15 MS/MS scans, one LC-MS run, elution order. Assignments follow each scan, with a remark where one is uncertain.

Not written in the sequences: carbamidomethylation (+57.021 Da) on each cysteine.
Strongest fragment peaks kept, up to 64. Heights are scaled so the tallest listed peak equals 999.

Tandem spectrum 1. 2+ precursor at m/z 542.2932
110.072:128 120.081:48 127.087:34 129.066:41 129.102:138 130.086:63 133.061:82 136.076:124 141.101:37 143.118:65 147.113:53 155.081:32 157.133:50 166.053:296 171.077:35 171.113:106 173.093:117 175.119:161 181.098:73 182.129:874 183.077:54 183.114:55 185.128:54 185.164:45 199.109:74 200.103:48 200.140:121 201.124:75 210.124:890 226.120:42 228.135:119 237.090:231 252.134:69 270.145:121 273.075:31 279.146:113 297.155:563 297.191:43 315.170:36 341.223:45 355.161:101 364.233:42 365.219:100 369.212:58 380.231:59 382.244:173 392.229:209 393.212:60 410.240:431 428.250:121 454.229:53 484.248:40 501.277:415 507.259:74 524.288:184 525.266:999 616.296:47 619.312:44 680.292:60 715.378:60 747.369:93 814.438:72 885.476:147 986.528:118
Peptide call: PTAVVDPQTR (0.99)
Calculated monoisotopic mass: 1082.5720 Da; Precursor error: -0.2 ppm; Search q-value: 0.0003; Protein: Choline dehydrogenase, mitochondrial (CHDH, Q8NE62)
Peak identities: a2 171.11; y1 175.12; b2-H2O 181.10; b2 199.11; b3-H2O 252.13; b3 270.15; b4 369.21; y4-NH3 484.25; y4 501.28; y5 616.30; y6 715.38; y7 814.44; y8 885.48; y9 986.53

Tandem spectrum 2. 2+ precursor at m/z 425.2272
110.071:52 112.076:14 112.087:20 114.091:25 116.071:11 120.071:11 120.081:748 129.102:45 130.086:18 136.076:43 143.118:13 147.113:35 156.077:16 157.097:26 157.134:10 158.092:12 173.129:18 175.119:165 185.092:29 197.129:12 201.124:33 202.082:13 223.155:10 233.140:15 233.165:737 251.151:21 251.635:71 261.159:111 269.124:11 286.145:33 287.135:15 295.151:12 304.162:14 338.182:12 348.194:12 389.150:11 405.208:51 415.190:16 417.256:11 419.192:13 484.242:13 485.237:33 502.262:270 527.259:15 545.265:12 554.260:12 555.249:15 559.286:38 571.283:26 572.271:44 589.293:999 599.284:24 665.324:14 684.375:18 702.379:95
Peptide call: FISPTER (0.99)
Calculated monoisotopic mass: 848.4392 Da; Precursor error: +0.7 ppm; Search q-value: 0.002; Protein: 2,4-dienoyl-CoA reductase [(3E)-enoyl-CoA-producing], mitochondrial (DECR1, Q16698)
Peak identities: imm. R-NH3 112.09; imm. F 120.08; int. SP-CO 157.10; y1-NH3 158.09; int. IS-CO 173.13; y1 175.12; int. SP 185.09; int. IS 201.12; a2 233.17; y4^2+ 251.64; b2 261.16; y2-NH3 287.14; y5^2+ 295.15; y2 304.16; b3 348.19; y3 405.21; y4-NH3 485.24; y4 502.26; y5-H2O 571.28; y5-NH3 572.27; y5 589.29; y6 702.38

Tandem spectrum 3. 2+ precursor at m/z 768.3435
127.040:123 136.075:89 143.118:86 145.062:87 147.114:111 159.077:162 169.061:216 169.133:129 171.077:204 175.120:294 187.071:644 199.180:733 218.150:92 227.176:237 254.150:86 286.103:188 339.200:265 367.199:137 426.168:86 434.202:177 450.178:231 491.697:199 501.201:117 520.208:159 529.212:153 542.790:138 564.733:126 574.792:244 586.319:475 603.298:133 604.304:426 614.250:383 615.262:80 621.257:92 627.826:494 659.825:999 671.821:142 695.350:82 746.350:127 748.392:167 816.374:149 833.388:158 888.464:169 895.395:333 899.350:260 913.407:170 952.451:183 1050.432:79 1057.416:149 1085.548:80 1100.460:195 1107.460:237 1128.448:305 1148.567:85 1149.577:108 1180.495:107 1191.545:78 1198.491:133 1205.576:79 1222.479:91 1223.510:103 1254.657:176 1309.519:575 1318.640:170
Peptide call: IISDGGCSCPGDVAK (0.99)
Calculated monoisotopic mass: 1534.6756 Da; Precursor error: -2.0 ppm; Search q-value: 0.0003; Protein: GMP reductase 2 (GMPR2, Q9P2T1)
Peak identities: y1 147.11; a2 199.18; y2 218.15; b2 227.18; y6 586.32; y7 746.35; y8 833.39; y10 1050.43; y11 1107.46; y12 1222.48; y13 1309.52

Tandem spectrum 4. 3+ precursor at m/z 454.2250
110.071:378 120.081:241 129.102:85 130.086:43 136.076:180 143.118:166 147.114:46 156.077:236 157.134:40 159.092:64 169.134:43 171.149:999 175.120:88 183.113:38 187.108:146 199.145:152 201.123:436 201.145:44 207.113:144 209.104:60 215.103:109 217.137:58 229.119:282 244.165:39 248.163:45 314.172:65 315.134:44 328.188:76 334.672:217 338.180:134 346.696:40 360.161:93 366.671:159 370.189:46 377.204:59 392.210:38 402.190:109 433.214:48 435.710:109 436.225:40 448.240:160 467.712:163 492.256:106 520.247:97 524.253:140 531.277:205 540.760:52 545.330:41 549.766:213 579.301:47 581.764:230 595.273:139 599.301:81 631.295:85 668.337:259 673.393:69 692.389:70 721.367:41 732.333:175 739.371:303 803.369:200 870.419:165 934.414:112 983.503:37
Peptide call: VVDLMAHM(ox)ASK(me)E (0.60); or VVDLMAHM(ox)ASKE(me) (0.30)
Too few site-determining ions to place the modification firmly.
Protein: Glyceraldehyde-3-phosphate dehydrogenase (GAPDH, P04406)
Peak identities under the best match: imm. H 110.07; a2 171.15; b2 199.15; b3 314.17; int. VDL 328.19; y6-CH4SO^2+ 334.67; int. DLM 360.16; y6^2+ 366.67; y7-CH4SO^2+ 370.19; y3 377.20; y7^2+ 402.19; y8-CH4SO^2+ 435.71; y4 448.24; y8^2+ 467.71; y9-CH4SO^2+ 492.26; y9^2+ 524.25; y5-CH4SO 531.28; y10-CH4SO^2+ 549.77; y10^2+ 581.76; y5 595.27; y11-CH4SO^2+ 599.30; y11^2+ 631.30; y6-CH4SO 668.34; y6 732.33; y7-CH4SO 739.37; y7 803.37; y8-CH4SO 870.42; y8 934.41; y9-CH4SO 983.50

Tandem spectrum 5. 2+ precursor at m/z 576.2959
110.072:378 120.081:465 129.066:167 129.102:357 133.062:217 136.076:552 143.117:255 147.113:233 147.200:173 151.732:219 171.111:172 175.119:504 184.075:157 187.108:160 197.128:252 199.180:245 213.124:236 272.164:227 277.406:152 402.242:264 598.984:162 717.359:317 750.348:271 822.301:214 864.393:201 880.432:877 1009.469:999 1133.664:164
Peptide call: K(me)EYWENLR (0.90)
Calculated monoisotopic mass: 1150.5771 Da; Precursor error: +0.1 ppm; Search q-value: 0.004; Protein: Betaine--homocysteine S-methyltransferase 1 (BHMT, Q93088)
Peak identities: imm. Y 136.08; y1 175.12; b2 272.16; y3 402.24; y5 717.36; b5 750.35; b6 864.39; y6 880.43; y7 1009.47

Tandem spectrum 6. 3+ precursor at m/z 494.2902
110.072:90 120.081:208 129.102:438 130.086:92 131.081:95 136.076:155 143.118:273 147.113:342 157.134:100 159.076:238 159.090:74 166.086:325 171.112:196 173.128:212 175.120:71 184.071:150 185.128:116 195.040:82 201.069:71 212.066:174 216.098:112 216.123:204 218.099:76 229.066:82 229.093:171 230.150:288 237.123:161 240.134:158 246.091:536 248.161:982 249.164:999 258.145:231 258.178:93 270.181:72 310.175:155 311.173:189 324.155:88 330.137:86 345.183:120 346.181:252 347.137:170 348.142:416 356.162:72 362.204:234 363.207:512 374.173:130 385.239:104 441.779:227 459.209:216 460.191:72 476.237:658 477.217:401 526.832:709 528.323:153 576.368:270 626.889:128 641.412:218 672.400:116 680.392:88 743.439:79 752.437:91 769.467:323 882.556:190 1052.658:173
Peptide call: NNTVGLIQLNR(me)PK (0.75)
Peak identities: y1-H2O 129.10; y1-NH3 130.09; y1 147.11; b2-NH3 212.07; b2 229.09; int. TVG-H2O 240.13; int. TVG 258.15; int. VGL 270.18; b3 330.14; y6^2+ 385.24; y7^2+ 441.78; y9^2+ 526.83; y4 528.32; y10^2+ 576.37; y11^2+ 626.89; y5 641.41; y6-NH3 752.44; y6 769.47; y7 882.56; y9 1052.66

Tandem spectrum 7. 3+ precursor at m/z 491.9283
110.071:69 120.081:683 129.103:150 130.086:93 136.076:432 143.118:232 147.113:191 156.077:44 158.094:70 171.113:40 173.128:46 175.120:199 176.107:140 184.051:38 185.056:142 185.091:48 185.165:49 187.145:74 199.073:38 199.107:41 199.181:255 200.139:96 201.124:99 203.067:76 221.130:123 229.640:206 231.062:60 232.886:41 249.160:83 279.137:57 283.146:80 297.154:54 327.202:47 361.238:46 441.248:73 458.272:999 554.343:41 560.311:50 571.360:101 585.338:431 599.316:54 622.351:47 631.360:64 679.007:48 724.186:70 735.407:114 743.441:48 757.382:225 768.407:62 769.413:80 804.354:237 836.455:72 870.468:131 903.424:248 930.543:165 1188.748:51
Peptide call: DDNGK(me)PYVLPSVR (0.80)
Peak identities: imm. Y 136.08; y1-NH3 158.09; y1 175.12; int. PS 185.09; int. GK(me) 200.14; a2 203.07; y4-NH3^2+ 221.13; y4^2+ 229.64; b2 231.06; y6-NH3^2+ 327.20; y4-NH3 441.25; y4 458.27; y5 571.36; b7 804.35; b8 903.42; y8 930.54

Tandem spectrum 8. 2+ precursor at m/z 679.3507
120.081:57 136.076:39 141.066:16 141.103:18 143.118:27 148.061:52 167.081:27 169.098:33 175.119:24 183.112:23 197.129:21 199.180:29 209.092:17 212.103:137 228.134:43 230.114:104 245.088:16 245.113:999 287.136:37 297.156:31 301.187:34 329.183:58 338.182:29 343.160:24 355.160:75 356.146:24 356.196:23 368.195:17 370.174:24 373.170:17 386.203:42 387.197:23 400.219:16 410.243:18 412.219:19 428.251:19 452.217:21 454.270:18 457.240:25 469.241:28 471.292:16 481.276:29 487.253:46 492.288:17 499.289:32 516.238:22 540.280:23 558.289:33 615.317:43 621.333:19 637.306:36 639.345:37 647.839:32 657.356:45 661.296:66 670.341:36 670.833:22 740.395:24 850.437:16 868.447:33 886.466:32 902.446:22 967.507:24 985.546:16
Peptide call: ASAVGIGTTQVQPE (0.99)
Calculated monoisotopic mass: 1356.6885 Da; Precursor error: -1.2 ppm; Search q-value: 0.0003; Protein: MICOS complex subunit MIC60 (IMMT, Q16891)
Peak identities: b2-H2O 141.07; y1 148.06; b3-H2O 212.10; int. QV 228.13; b3 230.11; y2 245.11; a4 301.19; b4 329.18; y3-H2O 355.16; y3-NH3 356.15; int. QVQ 356.20; b5-H2O 368.20; y3 373.17; b5 386.20; int. TQVQ 457.24; a6 471.29; b6-H2O 481.28; b6 499.29; b8-H2O 639.35; b8 657.36; parent-H2O^2+ 670.34; parent-NH3^2+ 670.83; b9-H2O 740.40; b10-H2O 868.45; b10 886.47; b11-H2O 967.51; b11 985.55

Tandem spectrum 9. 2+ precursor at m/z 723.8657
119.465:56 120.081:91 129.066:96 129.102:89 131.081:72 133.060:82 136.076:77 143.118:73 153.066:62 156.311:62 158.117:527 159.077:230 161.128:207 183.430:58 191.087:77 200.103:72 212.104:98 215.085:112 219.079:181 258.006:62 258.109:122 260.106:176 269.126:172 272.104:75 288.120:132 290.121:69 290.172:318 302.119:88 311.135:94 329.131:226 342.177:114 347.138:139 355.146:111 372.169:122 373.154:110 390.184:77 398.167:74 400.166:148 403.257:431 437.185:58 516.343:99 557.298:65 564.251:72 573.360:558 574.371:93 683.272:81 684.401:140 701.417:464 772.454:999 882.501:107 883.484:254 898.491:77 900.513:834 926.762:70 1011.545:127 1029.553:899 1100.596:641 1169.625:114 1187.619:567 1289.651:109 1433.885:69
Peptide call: AGMSAEQAQGLLEK(me) (0.75); or AGMSAEQAQGLLE(me)K (0.10)
Too few site-determining ions to place the modification firmly.
Protein: Glutathione S-transferase kappa 1 (GSTK1, Q9Y2Q3)
Peak identities under the best match: b2 129.07; int. SA-CO 131.08; y1-H2O 143.12; int. SA 159.08; y1 161.13; int. QA 200.10; int. MS 219.08; int. EQ 258.11; b3 260.11; int. SAE 288.12; y2 290.17; b4-H2O 329.13; b4 347.14; b5-H2O 400.17; y3 403.26; y4 516.34; y5 573.36; y6-NH3 684.40; y6 701.42; y7 772.45; y8-H2O 882.50; y8-NH3 883.48; y8 900.51; y9-H2O 1011.55; y9 1029.55; y10 1100.60; y11-H2O 1169.63; y11 1187.62

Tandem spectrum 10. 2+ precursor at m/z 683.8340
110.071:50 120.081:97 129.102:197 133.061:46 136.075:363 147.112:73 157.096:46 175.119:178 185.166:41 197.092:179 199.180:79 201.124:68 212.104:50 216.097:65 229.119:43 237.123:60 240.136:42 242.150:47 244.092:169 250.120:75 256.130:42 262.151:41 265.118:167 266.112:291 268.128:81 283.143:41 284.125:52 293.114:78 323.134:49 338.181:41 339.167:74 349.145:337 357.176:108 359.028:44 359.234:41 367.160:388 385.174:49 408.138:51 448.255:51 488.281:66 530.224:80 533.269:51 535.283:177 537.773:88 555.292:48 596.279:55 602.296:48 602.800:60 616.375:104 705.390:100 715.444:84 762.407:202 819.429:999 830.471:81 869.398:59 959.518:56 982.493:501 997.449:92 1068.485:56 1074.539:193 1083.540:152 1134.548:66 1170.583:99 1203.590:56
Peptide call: (fo)-APSTYGGGLSVSSR (0.90)
Calculated monoisotopic mass: 1365.6525 Da; Precursor error: +0.7 ppm; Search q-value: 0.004; Protein: Keratin, type I cytoskeletal 16 (KRT16, P08779)
Peak identities: imm. Y 136.08; y1 175.12; b2 197.09; int. LS 201.12; int. TY-CO 237.12; a3 256.13; y2 262.15; int. TY 265.12; b3-H2O 266.11; b3 284.13; a4 357.18; b4-H2O 367.16; b4 385.17; y4 448.26; b5-H2O 530.22; y11-H2O^2+ 533.27; y5 535.28; y7 705.39; y8 762.41; y9 819.43; y10 982.49; y11 1083.54; y12 1170.58

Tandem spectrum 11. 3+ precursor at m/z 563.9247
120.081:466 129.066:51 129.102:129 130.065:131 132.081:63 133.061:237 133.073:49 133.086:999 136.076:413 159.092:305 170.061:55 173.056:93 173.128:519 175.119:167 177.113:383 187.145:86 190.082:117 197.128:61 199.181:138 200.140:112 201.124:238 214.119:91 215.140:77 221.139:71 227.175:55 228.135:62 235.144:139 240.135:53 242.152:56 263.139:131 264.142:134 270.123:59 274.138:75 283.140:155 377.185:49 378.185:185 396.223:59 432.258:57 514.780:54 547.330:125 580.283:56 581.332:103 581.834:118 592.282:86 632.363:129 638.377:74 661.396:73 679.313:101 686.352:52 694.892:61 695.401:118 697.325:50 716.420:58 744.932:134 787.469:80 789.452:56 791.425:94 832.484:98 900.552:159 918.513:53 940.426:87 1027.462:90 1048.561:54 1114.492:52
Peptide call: GSLGGGFSSGGFSGGS(-h2o)FSR (0.15); or GSLGGGFSSGGFSGGSFS(-h2o)R (0.15)
Too few site-determining ions to place the modification firmly.
Peak identities under the best match: imm. F 120.08; y1 175.12; b3-H2O 240.14; y6 592.28; y7 679.31; y10 940.43; y11 1027.46; y12 1114.49

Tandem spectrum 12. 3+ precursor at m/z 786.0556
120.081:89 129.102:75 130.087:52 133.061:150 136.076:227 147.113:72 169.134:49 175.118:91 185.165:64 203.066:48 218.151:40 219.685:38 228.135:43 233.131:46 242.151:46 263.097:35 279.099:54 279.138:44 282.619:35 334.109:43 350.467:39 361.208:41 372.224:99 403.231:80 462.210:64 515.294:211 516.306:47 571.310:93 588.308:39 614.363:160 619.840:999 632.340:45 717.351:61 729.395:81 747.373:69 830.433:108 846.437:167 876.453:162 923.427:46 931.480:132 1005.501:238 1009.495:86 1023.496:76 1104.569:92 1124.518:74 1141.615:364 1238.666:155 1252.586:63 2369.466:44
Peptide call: K(me)TQPYDVYDQVEFDVPVGSR (0.55)
Peak identities: imm. F 120.08; imm. Y 136.08; y1 175.12; b3 372.22; y5 515.29; y6 614.36; b5 632.34; y7 729.40; b6 747.37; b7 846.44; y8 876.45; y9 1005.50; b8 1009.50; y10 1104.57; b9 1124.52; b10 1252.59

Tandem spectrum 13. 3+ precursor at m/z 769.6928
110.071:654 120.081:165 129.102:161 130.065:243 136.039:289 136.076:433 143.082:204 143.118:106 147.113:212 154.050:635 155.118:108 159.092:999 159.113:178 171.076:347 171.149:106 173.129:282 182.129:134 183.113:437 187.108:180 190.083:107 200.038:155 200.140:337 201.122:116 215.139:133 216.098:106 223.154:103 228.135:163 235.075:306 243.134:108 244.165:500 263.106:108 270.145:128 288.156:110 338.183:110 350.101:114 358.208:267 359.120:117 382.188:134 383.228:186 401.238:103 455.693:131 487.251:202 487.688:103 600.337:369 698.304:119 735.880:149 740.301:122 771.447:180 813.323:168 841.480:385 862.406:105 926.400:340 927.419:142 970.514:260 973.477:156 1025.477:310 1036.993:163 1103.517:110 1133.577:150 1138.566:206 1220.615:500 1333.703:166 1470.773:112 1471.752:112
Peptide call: SM(ox)DENLMHISYEAGILENPK (0.99)
Calculated monoisotopic mass: 2306.0559 Da; Precursor error: +0.3 ppm; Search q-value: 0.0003; Protein: Argininosuccinate synthase (ASS1, P00966)
Peak identities: imm. H 110.07; y1-H2O 129.10; imm. Y 136.08; y1 147.11; b2-CH4SO 171.08; b2 235.08; y2 244.17; int. HIS 338.18; b3 350.10; y3 358.21; int. DEN 359.12; int. LMH 382.19; y4 487.25; b8^2+ 487.69; y5 600.34; y13^2+ 735.88; y8 841.48; y9 970.51; y18^2+ 1036.99; y10 1133.58; y11 1220.62; y12 1333.70; y13 1470.77

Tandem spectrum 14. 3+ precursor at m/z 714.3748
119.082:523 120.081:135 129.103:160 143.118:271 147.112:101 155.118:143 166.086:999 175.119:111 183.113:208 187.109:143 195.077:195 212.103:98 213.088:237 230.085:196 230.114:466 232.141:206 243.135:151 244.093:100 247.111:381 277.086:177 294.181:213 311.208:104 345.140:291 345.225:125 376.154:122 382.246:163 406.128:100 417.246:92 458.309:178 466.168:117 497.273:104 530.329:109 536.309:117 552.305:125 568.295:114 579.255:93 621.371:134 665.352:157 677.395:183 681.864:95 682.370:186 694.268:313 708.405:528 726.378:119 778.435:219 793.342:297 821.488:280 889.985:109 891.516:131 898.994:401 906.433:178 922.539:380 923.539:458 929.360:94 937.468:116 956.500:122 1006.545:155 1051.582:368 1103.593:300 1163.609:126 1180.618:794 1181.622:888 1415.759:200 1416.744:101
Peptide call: TQDPAK(me)APNTPDILEIEFK (0.85)
Calculated monoisotopic mass: 2140.1052 Da; Precursor error: -1.2 ppm; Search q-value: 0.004; Protein: Argininosuccinate synthase (ASS1, P00966)
Peak identities: imm. F 120.08; y1-H2O 129.10; y1 147.11; b2-H2O 212.10; b2-NH3 213.09; b2 230.11; y2 294.18; int. PAK(me) 311.21; b3 345.14; int. PAK(me)A 382.25; y4 536.31; y9^2+ 552.31; b11^2+ 568.30; y5 665.35; b7 726.38; y6 778.44; y16-H2O^2+ 889.99; y7 891.52; y16^2+ 898.99; b9 937.47; y17^2+ 956.50; y8 1006.55; y9 1103.59; y12 1415.76

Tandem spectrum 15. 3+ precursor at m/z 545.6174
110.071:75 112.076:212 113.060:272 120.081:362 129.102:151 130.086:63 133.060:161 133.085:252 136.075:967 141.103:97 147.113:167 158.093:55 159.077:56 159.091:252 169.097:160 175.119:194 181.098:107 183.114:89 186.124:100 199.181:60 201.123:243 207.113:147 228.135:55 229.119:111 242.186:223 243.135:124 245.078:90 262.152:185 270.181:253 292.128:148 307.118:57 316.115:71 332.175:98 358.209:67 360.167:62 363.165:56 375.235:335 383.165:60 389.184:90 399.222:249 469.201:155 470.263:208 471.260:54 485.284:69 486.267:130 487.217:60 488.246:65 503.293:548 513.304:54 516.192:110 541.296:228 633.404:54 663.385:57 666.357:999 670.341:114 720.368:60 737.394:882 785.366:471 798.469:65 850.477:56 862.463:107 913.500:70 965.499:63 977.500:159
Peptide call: K(fo)LEAAEDIAYQLSR (0.55); or (fo)-KLEAAEDIAYQLSR (0.20)
Too few site-determining ions to place the modification firmly.
Peak identities under the best match: a1 129.10; imm. Y 136.08; y1-NH3 158.09; y1 175.12; int. LS-H2O 183.11; int. LS 201.12; int. DI 229.12; a2 242.19; int. LE 243.14; int. ED 245.08; y2 262.15; b2 270.18; int. YQ 292.13; int. AED 316.12; y3-NH3 358.21; int. AYQ 363.17; y3 375.24; b3 399.22; b4 470.26; y4-H2O 485.28; y4-NH3 486.27; y4 503.29; a5 513.30; b5 541.30; y5 666.36; b6 670.34; y6-NH3 720.37; y6 737.39; b7 785.37; y7 850.48; y8 965.50

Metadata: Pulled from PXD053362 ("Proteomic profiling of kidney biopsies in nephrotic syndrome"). Derived from Homo sapiens. Kidney biopsies from children and adults with idiopathic nephrotic syndrome, classified as minimal change disease or focal segmental glomerulosclerosis across three age groups, were laser-microdissected into glomeruli and tubulointerstitium and analysed by label-free proteomics. The aim was to find proteomic patterns related to histological pattern and age. Conditions of this sample: material: laser-microdissected kidney biopsy tissue (FFPE); clinical group: idiopathic nephrotic syndrome. Digestion was done with trypsin. Data were collected with HCD fragmentation on Orbitrap Exploris 480.